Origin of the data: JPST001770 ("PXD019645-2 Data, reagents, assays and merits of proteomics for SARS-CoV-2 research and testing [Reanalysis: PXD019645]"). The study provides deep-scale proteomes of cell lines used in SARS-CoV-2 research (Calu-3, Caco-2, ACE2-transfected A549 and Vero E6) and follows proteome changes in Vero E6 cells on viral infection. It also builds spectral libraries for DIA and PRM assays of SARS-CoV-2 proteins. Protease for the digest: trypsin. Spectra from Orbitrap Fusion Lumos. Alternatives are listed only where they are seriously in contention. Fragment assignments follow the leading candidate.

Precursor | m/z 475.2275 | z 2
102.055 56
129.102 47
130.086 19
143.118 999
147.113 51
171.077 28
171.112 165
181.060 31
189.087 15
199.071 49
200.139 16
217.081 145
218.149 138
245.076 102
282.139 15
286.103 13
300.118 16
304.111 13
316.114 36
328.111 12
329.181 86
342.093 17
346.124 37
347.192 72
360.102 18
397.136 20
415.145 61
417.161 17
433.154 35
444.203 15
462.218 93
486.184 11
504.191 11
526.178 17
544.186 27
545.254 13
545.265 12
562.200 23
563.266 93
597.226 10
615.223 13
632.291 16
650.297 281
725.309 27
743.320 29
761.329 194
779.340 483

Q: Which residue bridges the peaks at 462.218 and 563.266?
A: Delta = 101.048; match: threonine (T) (residue mass 101.048).

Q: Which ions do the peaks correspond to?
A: a2 143.118, y7 779.340, y6 650.297, y7-H2O 761.329, b2 171.112, internal ES 217.081, y2 218.149, internal DE 245.076, y4 462.218, y5 563.266, y3-H2O 329.181, y3 347.192, Imm-E 102.055, y1 147.113, internal ES-H2O 199.071, y1-H2O 129.102, internal TDE 346.124, internal DEA 316.114, internal ESTD 433.154, internal ST-H2O 171.077, y1-NH3 130.086, internal TDEA 417.161, y2-H2O 200.139, y6-H2O 632.291, y5^2+ 282.139, internal ST 189.087, y4-H2O 444.203, internal STD-H2O 286.103, internal STD 304.111, y5-H2O 545.254, internal TDE-H2O 328.111

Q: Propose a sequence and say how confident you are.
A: GIESTDEAK
Confidence: confident
Other candidates: none

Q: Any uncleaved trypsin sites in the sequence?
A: It has none.

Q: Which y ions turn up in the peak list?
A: y1, y2, y3, y4, y5, y6 and y7.

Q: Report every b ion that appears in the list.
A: b2.

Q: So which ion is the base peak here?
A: m/z 143.118 = a2; the first 2 residues (GI), charge 1+, minus CO.